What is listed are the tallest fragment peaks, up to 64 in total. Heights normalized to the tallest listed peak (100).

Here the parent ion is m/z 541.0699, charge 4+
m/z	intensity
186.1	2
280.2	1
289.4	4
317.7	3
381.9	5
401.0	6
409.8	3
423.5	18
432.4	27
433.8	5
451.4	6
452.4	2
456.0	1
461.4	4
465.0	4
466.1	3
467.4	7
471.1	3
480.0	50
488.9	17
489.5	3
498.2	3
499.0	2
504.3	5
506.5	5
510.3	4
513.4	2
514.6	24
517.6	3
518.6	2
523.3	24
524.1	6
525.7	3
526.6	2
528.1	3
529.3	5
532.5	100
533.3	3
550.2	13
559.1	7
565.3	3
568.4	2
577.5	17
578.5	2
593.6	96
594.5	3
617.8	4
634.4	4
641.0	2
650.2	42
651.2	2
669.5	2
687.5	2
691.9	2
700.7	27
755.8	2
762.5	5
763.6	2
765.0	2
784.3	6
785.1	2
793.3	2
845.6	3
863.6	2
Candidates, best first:
- (tmtpro)-NSAGQTLSAVQLHVK(tmtpro) - 99%
Mods: a TMTpro tag on the N-terminus and a TMTpro tag on K15; Formula: C82[13C]14H163N23[15N]4O28; Error: -0.3 ppm; Cleavages seen: 9 of 14; Protein match: Obscurin-like protein 1 (OBSL1, O75147)
Ions assigned: [(532.5, "b8²⁺"), (593.6, "y8²⁺"), (480.0, "b7-H2O²⁺"), (650.2, "y9²⁺"), (432.4, "b6²⁺"), (700.7, "y10²⁺"), (523.3, "y12-H2O³⁺ or b8-H2O²⁺"), (514.6, "y6²⁺"), (577.5, "b3"), (488.9, "b7²⁺"), (550.2, "y7²⁺"), (451.4, "y1"), (506.5, "b2"), (762.5, "b5"), (634.4, "b4"), (845.6, "b6-H2O"), (669.5, "y3-H2O"), (793.3, "y12²⁺"), (578.5, "b3 13C"), (452.4, "y1 13C"), (763.6, "b5 13C")]

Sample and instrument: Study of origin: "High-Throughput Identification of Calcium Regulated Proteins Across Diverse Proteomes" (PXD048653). Sampled organism(s): Homo sapiens. HEK293T lysate mixed with EGTA, CaCl2, MgCl2 or both, heated 42-62 °C, soluble fraction collected; reduced, alkylated, SP3 cleanup, LysC/trypsin digestion, TMTpro labelling, fractionation; Orbitrap Eclipse LC-MS/MS. Experimental condition: strain: HEK293T; material: cell lysate, soluble fraction after heating; treatment: thermal gradient 42-62 °C (PISA). Protease: trypsin. The peptide ions were fragmented by CID; the mass spectrometer was Orbitrap Eclipse. Low-resolution MS/MS; allow 0.5 m/z on fragment masses.